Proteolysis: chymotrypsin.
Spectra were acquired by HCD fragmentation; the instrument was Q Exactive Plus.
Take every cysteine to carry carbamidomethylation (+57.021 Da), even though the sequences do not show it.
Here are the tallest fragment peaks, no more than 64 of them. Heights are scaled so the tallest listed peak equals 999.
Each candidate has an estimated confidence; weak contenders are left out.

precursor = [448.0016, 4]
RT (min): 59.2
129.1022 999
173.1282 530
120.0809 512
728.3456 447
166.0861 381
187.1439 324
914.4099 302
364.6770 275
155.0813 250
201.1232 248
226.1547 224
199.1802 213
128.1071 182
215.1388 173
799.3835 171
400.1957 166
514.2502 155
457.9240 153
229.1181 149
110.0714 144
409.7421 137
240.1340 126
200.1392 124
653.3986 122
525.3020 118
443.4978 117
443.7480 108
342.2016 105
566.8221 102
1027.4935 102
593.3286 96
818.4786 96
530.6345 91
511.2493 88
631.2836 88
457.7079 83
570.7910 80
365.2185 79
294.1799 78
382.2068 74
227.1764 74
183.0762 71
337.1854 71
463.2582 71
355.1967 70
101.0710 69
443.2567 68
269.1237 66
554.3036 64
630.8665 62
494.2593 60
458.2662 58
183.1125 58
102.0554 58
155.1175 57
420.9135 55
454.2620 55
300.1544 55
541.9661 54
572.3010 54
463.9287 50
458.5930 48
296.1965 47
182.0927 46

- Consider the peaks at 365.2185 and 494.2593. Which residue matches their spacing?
  They sit 129.0408 apart, and that matches glutamate (E) (residue mass 129.0426).

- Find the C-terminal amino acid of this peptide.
  Phenylalanine, F.

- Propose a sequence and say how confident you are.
  QASIEKGGSLPKVEAKF
Assignment confidence: firm
Also possible: none in contention

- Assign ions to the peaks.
  120.08 imm(F)
166.09 y1
409.74 y7²⁺
653.40 int(PKVEAK)
525.30 int(PKVEA)
443.50 precursor-H2O⁴⁺
443.75 precursor-NH3⁴⁺
566.82 y11²⁺
593.33 y5
818.48 y7
530.63 y15³⁺
511.25 b5-H2O
365.22 y3
294.18 y2
382.21 b4-H2O
183.08 b2-NH3
355.20 int(GSLP)
101.07 a1
269.12 b3-H2O
630.87 y12²⁺
494.26 y4
183.11 y3²⁺
102.06 imm(E)
420.91 y12³⁺
454.26 int(PKVE)
300.15 int(VEA)
541.97 b16³⁺
463.93 y13³⁺
182.09 b2-H2O

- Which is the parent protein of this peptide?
  Nucleophosmin (NPM1, P06748), residues 252 to 268.

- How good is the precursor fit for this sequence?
  Computed m/z 448.0018, giving -0.5 ppm error.